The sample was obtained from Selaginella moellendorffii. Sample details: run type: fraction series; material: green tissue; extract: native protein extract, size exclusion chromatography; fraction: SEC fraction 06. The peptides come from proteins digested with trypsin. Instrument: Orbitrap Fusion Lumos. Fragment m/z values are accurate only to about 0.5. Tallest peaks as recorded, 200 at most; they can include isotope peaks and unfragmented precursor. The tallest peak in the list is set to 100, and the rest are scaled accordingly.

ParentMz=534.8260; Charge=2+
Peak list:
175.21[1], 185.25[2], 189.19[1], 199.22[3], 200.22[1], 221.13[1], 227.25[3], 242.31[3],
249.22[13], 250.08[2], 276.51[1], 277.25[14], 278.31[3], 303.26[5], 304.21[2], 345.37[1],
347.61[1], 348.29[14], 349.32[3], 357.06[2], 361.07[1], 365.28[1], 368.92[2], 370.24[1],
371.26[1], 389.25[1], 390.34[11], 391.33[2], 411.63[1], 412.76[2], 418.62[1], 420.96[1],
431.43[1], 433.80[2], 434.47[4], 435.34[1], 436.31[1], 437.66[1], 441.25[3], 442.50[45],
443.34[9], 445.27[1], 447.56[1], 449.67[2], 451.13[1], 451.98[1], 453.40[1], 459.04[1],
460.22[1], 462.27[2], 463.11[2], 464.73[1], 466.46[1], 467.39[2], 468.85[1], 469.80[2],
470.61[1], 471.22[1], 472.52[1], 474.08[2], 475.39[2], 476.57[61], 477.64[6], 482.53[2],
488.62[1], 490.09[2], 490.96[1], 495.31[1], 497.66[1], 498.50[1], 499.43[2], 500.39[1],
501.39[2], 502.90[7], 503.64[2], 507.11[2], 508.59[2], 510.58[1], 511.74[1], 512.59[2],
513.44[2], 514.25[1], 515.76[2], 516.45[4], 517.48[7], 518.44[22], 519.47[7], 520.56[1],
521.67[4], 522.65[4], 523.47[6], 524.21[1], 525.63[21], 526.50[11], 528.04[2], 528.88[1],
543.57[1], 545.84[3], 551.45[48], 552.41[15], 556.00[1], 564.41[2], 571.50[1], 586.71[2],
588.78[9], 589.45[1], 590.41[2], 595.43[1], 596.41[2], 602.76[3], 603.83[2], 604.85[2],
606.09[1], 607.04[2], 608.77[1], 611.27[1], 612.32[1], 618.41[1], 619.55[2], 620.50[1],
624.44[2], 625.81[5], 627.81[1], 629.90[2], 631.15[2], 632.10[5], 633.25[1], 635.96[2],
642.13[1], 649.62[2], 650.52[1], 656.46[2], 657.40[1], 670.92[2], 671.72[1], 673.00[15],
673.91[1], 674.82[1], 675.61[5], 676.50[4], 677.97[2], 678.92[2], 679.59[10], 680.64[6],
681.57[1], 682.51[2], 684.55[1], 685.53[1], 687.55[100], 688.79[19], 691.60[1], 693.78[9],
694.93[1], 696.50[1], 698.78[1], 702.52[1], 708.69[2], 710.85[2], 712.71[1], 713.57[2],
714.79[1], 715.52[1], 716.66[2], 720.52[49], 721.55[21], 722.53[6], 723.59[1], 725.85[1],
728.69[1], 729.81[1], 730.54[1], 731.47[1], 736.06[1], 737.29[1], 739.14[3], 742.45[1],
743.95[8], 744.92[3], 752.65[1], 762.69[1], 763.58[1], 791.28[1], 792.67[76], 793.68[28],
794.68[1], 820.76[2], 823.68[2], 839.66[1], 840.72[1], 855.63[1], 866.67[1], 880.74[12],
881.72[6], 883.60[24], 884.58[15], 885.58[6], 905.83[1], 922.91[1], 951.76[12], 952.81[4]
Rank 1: YIIKPPPAAV [fairly high]
Monoisotopic mass: 1067.6379 Da | Precursor mass error: -0.4 ppm | Matched intensity: 34% | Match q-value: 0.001 | Observed mass: 1067.637 Da | Order not fixed by the main ion series: Y1-I2, P5-A8
Interpreted peaks: 551.45 y(6); 679.59 y(7); 792.67 y(8); 277.25 b(2); 390.34 b(3); 518.44 b(4); 880.74 b(8); 951.76 b(9); 476.57 b(9)++; 242.31 y(3)-H2O; 501.39 b(4)-NH3; 249.22 a(2); 391.33 b(3) iso1; 519.47 b(4) iso1; 552.41 y(6) iso1; 793.68 y(8) iso1; 881.72 b(8) iso1; 952.81 b(9) iso1